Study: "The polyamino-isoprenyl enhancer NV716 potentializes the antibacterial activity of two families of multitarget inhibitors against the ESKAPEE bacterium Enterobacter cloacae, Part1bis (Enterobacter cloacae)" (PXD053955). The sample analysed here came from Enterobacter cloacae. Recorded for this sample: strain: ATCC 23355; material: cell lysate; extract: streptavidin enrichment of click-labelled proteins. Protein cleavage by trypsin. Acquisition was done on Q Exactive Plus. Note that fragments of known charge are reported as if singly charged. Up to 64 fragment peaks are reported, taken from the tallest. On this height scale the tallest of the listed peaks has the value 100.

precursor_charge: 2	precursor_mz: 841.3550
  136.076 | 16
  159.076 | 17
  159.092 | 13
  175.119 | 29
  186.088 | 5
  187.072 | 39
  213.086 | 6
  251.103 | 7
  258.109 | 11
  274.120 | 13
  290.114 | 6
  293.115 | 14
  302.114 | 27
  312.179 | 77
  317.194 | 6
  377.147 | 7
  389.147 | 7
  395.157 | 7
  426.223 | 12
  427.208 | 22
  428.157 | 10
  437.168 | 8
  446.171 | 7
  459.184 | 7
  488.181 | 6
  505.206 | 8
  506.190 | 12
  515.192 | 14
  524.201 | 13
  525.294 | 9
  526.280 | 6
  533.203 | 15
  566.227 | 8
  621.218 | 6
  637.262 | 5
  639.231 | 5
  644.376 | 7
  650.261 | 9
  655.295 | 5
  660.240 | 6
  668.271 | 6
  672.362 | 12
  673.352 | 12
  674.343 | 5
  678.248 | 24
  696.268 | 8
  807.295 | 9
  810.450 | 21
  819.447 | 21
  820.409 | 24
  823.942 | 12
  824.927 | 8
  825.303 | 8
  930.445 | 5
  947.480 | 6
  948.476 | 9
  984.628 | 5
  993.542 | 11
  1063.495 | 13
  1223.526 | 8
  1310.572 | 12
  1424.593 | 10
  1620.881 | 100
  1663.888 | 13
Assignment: DAANSC[Carbamidomethyl]DQFFVN[Deamidated]HR
Confidence: probable
Not ruled out: none in contention
Theoretical neutral mass: 1680.6951 Da
Precursor mass error: +0.2 ppm
Intensity explained: 34%
Bond coverage: 12 of 13
Source protein: Small ribosomal subunit protein uS2 (rpsB, A0A176X538)
Protein positions: 82-95
Measured neutral mass: 1680.695 Da
Order not fixed by the main ion series: D1-A2
Assignments:
  136.076 | 16 ?
  159.076 | 17 a2
  159.092 | 13 ?
  175.119 | 29 y1
  186.088 | 5 ?
  187.072 | 39 b2
  213.086 | 6 ?
  251.103 | 7 ?
  258.109 | 11 b3
  274.120 | 13 ?
  290.114 | 6 ?
  293.115 | 14 ?
  302.114 | 27 ?
  312.179 | 77 y2
  317.194 | 6 ?
  377.147 | 7 ?
  389.147 | 7 ?
  395.157 | 7 ?
  426.223 | 12 ?
  427.208 | 22 y3
  428.157 | 10 ?
  437.168 | 8 ?
  446.171 | 7 ?
  459.184 | 7 b5
  488.181 | 6 ?
  505.206 | 8 ?
  506.190 | 12 ?
  515.192 | 14 ?
  524.201 | 13 ?
  525.294 | 9 ?
  526.280 | 6 y4
  533.203 | 15 ?
  566.227 | 8 ?
  621.218 | 6 ?
  637.262 | 5 ?
  639.231 | 5 ?
  644.376 | 7 ?
  650.261 | 9 ?
  655.295 | 5 ?
  660.240 | 6 ?
  668.271 | 6 ?
  672.362 | 12 ?
  673.352 | 12 y5
  674.343 | 5 ?
  678.248 | 24 ?
  696.268 | 8 ?
  807.295 | 9 ?
  810.450 | 21 ?
  819.447 | 21 ?
  820.409 | 24 y6
  823.942 | 12 ?
  824.927 | 8 ?
  825.303 | 8 ?
  930.445 | 5 ?
  947.480 | 6 ?
  948.476 | 9 y7
  984.628 | 5 ?
  993.542 | 11 ?
  1063.495 | 13 y8
  1223.526 | 8 y9
  1310.572 | 12 y10
  1424.593 | 10 y11
  1620.881 | 100 ?
  1663.888 | 13 ?